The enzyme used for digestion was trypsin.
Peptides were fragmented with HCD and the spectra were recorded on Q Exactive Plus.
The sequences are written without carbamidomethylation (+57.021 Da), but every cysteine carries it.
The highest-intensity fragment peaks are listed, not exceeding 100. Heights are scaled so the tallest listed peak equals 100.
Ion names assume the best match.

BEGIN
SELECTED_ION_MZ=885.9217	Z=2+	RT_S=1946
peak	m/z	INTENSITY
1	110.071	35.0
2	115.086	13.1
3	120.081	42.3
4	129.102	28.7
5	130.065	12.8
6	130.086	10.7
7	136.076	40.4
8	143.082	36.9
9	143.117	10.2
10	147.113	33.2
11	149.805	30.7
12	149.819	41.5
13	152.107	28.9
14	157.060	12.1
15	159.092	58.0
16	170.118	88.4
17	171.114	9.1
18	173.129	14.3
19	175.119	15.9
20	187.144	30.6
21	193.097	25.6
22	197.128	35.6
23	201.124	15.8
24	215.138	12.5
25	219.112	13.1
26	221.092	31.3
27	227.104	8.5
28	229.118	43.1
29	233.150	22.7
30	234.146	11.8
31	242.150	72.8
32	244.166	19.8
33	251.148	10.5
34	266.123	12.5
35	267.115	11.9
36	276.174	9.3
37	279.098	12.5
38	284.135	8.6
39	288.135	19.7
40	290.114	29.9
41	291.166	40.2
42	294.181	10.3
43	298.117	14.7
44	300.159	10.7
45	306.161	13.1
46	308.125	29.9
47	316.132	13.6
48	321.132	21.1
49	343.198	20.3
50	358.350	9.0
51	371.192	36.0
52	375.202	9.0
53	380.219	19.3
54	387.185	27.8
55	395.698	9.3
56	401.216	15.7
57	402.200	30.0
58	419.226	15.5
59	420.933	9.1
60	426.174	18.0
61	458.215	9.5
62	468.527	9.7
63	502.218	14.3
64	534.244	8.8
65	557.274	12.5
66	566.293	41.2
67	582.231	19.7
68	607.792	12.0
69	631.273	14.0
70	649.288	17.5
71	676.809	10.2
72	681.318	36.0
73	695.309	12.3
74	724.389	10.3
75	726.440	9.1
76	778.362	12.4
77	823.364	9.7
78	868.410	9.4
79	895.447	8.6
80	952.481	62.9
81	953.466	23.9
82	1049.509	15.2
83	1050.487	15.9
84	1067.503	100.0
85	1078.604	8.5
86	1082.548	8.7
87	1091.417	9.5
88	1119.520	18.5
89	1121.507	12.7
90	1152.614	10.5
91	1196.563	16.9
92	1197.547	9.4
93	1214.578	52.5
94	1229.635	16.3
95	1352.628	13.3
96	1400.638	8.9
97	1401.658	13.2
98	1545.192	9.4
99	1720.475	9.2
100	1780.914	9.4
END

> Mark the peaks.
ion	m/z
y1 +K	147.113
y2 +S	234.146
y3 +G	291.166
y4 +Q	419.226
y5 +F	566.293
y6 +D	681.318
y7 +K[hydroxyisobutyryl]	895.447
y8 +G	952.481
y9 +D	1067.503
y10 +F	1214.578
y10++	607.792
y11 +W	1400.638
b2 +AA	143.082
b3 +V	242.150
b4 +E	371.192
b5 +W	557.274
b11	1352.628
b11++	676.809
y1-H2O	129.102
y1-NH3	130.086
y4-H2O	401.216
y4-NH3	402.200
y9-H2O	1049.509
y9-NH3	1050.487
y10-H2O	1196.563
y10-NH3	1197.547
a2	115.086
a4	343.198
DGK[hydroxyisobutyryl] internal	387.185
DGK[hydroxyisobutyryl]D internal	502.218
imm F	120.081
imm W	159.092

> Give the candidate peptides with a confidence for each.
AAVEWFDGK[hydroxyisobutyryl]DFQGSK
Estimated probability: 90%